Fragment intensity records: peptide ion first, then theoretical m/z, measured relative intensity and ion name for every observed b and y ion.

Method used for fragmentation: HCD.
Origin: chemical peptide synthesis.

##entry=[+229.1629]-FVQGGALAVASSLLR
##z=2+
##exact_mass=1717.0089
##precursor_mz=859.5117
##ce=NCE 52
#mz, RelativeIntensity, annotation
175.119, 87, y(1)
288.203, 10, y(2)
377.239, 100, b(1)
401.287, 4, y(3)
476.307, 29, b(2)
488.319, 4, y(4)
575.351, 2, y(5)
604.366, 13, b(3)
646.388, 2, y(6)
661.387, 7, b(4)
718.409, 30, b(5)
789.446, 46, b(6)
816.494, 2, y(8)
902.530, 11, b(7)
973.567, 7, b(8)
1114.658, 1, y(12)

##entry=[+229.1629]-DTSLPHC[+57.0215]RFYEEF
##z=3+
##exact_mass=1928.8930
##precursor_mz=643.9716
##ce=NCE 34
#mz, RelativeIntensity, annotation
166.086, 63, y(1)
295.129, 2, y(2)
345.197, 20, b(1)
440.740, 9, b(6)++
446.245, 16, b(2)
520.755, 3, b(7)++
533.277, 100, b(3)
594.251, 6, y(8)++
598.806, 18, b(8)++
642.777, 6, y(9)++
646.361, 83, b(4)
672.340, 12, b(9)++
743.414, 2, b(5)
753.872, 13, b(10)++
818.393, 33, b(11)++
880.473, 2, b(6)
882.914, 14, b(12)++
890.404, 4, y(6)
1050.435, 16, y(7)
1187.494, 9, y(8)
1284.547, 8, y(9)

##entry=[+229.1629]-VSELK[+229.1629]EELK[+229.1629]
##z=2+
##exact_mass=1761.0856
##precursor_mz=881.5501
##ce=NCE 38
#mz, RelativeIntensity, annotation
329.239, 82, b(1)
376.276, 100, y(1)
416.271, 29, b(2)
489.360, 63, y(2)
508.331, 7, b(5)++
545.313, 70, b(3)
552.855, 10, y(5)++
572.853, 10, b(6)++
609.397, 40, y(6)++
618.402, 47, y(3)
637.374, 38, b(7)++
658.397, 34, b(4)
673.918, 11, y(7)++
693.916, 15, b(8)++
717.434, 55, y(8)++
747.445, 45, y(4)
1015.655, 37, b(5)
1104.703, 29, y(5)
1144.698, 36, b(6)
1217.787, 22, y(6)
1273.740, 49, b(7)
1346.830, 9, y(7)
1386.824, 25, b(8)
1433.862, 48, y(8)

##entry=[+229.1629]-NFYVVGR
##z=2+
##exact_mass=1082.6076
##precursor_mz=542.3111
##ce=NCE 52
#mz, RelativeIntensity, annotation
175.119, 54, y(1)
232.140, 15, y(2)
331.209, 10, y(3)
344.213, 100, b(1)
430.277, 7, y(4)
491.282, 86, b(2)
593.341, 4, y(5)
654.345, 25, b(3)
740.409, 2, y(6)
753.413, 2, b(4)

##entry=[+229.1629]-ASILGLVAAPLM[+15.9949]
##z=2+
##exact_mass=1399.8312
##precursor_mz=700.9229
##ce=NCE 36
#mz, RelativeIntensity, annotation
166.053, 44, y(1)
279.137, 30, y(2)
301.207, 5, b(1)
376.190, 100, y(3)
388.239, 9, b(2)
447.227, 14, y(4)
501.323, 18, b(3)
614.407, 21, b(4)
671.429, 46, b(5)
784.513, 57, b(6)
883.581, 33, b(7)
954.619, 34, b(8)
1025.656, 14, b(9)

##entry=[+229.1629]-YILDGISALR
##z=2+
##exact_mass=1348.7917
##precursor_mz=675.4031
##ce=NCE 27
#mz, RelativeIntensity, annotation
175.119, 34, y(1)
288.203, 3, y(2)
359.240, 2, y(3)
393.234, 25, b(1)
446.272, 4, y(4)
506.318, 16, b(2)
616.378, 100, y(6)
619.402, 9, b(3)
731.405, 10, y(7)
734.429, 82, b(4)
791.450, 4, b(5)
844.489, 14, y(8)
904.534, 5, b(6)
957.573, 16, y(9)
991.566, 4, b(7)
1062.603, 7, b(8)
1175.687, 9, b(9)

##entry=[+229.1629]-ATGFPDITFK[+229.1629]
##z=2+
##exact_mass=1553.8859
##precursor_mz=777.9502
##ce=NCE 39
#mz, RelativeIntensity, annotation
301.207, 62, b(1)
376.276, 67, y(1)
402.255, 40, b(2)
459.276, 74, b(3)
475.281, 4, y(6)++
523.344, 49, y(2)
606.345, 100, b(4)
624.392, 56, y(3)
703.398, 2, b(5)
737.476, 65, y(4)
818.425, 79, b(6)
852.503, 8, y(5)
931.509, 19, b(7)
949.556, 85, y(6)
1032.556, 12, b(8)
1096.624, 8, y(7)
1153.646, 13, y(8)
1179.625, 6, b(9)
1254.693, 15, y(9)

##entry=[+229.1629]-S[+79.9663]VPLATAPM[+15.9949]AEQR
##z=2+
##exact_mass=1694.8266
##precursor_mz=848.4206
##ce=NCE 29
#mz, RelativeIntensity, annotation
175.119, 25, y(1)
303.178, 55, y(2)
397.169, 99, b(1)
432.220, 7, y(3)
496.237, 28, b(2)
503.257, 10, y(4)
600.806, 6, y(11)++
706.374, 18, b(4)
747.345, 27, y(6)
777.411, 24, b(5)
818.383, 16, y(7)
878.459, 3, b(6)
919.430, 13, y(8)
949.496, 12, b(7)
990.467, 15, y(9)
1200.604, 100, y(11)
1299.673, 19, y(12)
1393.664, 3, b(11)
1521.722, 3, b(12)

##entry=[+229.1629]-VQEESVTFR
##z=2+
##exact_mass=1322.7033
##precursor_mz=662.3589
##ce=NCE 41
#mz, RelativeIntensity, annotation
175.119, 100, y(1)
322.187, 18, y(2)
329.239, 52, b(1)
423.235, 12, y(3)
457.297, 35, b(2)
522.303, 7, y(4)
586.340, 33, b(3)
609.336, 29, y(5)
715.382, 40, b(4)
738.378, 16, y(6)
802.414, 48, b(5)
867.421, 8, y(7)
901.483, 12, b(6)
995.479, 15, y(8)
1002.531, 5, b(7)